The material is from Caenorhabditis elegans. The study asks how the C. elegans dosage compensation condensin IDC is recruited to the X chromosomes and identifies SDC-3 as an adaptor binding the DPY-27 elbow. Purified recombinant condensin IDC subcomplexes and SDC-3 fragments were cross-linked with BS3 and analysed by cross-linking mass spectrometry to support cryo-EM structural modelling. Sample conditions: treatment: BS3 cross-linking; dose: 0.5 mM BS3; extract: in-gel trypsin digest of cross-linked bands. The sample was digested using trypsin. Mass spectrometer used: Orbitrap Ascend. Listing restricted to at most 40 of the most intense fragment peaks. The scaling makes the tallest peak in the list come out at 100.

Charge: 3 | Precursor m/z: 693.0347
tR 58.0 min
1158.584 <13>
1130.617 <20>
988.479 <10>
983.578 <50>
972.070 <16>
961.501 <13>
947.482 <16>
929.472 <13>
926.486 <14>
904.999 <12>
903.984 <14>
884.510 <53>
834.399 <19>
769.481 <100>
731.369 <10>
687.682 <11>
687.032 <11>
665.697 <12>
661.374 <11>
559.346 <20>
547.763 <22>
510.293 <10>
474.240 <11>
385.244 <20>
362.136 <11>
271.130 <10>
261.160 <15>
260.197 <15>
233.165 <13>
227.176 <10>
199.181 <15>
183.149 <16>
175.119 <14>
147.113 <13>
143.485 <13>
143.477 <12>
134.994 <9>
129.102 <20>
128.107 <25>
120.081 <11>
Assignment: (ac)-IDGKTYNIM(ox)VDPIAVEIK
Est. probability: 70%
Lower-ranked matches: other (confidence 30%)
Annotated peaks: 128.107: a1; 129.102: y1-H2O; 147.113: y1; 260.197: y2; 271.130: b2; 362.136: M(ox)VD internal; 385.244: y7(2+); 474.240: b8(2+); 510.293: PIAVE internal; 547.763: b9(2+); 559.346: y5; 687.032: prec-H2O(3+); 769.481: y7; 834.399: b7; 884.510: y8; 903.984: y16(2+); 929.472: b8-H2O; 947.482: b8; 961.501: y17(2+); 983.578: y9; 1130.617: y10